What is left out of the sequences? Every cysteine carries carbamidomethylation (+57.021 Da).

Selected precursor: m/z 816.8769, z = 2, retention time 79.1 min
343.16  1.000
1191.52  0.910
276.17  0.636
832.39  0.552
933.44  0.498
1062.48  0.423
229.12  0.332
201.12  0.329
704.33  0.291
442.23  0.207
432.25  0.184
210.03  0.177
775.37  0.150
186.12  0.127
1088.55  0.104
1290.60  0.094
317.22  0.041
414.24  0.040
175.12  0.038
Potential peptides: {"DLNVEETGAGNAADTR": "high"}
Mods: none; Theoretical neutral mass: 1631.7387 Da; Precursor mass error: +0.3 ppm; Share of listed intensity explained: 90%; Bond coverage: 10 of 15; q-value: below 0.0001; Species: Pseudomonas putida; Order not fixed by the main ion series: D1-L2, G10-D14
Peaks accounted for:
| m/z | ion |
|---|---|
| 175.12 | y1 |
| 201.12 | a2 |
| 229.12 | b2 |
| 276.17 | y2 |
| 343.16 | b3 |
| 414.24 | a4 |
| 442.23 | b4 |
| 704.33 | y7 |
| 775.37 | y8 |
| 832.39 | y9 |
| 933.44 | y10 |
| 1062.48 | y11 |
| 1191.52 | y12 |
| 1290.60 | y13 |

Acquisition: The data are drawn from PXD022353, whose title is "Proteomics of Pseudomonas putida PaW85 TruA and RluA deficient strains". The sample derives from Pseudomonas putida KT2440. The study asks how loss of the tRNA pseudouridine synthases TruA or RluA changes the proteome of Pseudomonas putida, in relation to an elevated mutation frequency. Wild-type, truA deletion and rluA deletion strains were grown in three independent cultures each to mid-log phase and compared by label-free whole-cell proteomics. Conditions of this sample: strain: PaW85 (KT2440 isogenic); material: whole cells; genotype: wild type; medium: M9 glucose + casamino acids; time: mid-log phase. Proteolysis was carried out with trypsin. The instrument was LTQ Orbitrap XL.